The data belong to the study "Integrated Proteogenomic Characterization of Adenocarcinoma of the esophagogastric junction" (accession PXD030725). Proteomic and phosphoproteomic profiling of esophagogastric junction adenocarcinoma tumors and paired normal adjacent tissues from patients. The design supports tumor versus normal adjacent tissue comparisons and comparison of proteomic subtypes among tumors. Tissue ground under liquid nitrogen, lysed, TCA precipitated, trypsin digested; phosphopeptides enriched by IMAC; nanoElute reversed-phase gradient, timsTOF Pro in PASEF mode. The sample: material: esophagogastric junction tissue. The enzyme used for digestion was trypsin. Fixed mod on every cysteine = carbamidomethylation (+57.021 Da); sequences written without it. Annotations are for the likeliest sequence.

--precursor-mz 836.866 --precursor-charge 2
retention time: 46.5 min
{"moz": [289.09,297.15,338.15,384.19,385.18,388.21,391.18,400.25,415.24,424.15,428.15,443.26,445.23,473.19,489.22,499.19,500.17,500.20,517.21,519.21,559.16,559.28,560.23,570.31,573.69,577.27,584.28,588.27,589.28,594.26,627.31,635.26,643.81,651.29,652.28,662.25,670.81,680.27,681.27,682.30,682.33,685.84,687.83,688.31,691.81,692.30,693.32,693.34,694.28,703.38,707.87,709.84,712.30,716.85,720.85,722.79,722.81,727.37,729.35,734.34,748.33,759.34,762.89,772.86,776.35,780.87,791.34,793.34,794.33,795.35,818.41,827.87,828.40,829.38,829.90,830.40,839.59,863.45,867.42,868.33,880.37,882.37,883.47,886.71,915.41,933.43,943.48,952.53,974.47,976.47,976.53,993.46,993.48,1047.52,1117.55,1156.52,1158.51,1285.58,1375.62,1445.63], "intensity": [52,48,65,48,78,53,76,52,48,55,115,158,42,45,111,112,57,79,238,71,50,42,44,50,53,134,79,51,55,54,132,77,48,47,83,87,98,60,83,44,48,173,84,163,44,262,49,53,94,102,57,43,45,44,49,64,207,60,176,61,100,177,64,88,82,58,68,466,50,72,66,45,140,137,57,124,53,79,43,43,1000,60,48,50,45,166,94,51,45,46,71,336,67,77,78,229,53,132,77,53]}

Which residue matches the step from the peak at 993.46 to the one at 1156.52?
A gap of 163.06 fits tyrosine (Y), residue mass 163.06.

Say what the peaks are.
{"y4": 577.27, "y5 +D": 692.30, "y8 +LST": 993.46, "y9 +Y": 1156.52, "y12(2+) +CGA": 722.81, "b5": 517.21, "b6 +Y": 680.27, "b7 +L": 793.34, "b4-H2O": 428.15, "b6-H2O": 662.25, "a6": 652.28, "internal CGA": 289.09}

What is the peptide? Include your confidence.
EVCGAYLSTDWSER (prob. 99%)
Probable second peptide in the scan: LEQGQAIDDLM[Oxidation]PAQK, 2+, precursor 836.91. Ions: y4 443.26, b6 627.31, y6 703.38, y7 818.41, y8 933.43, y10 1117.55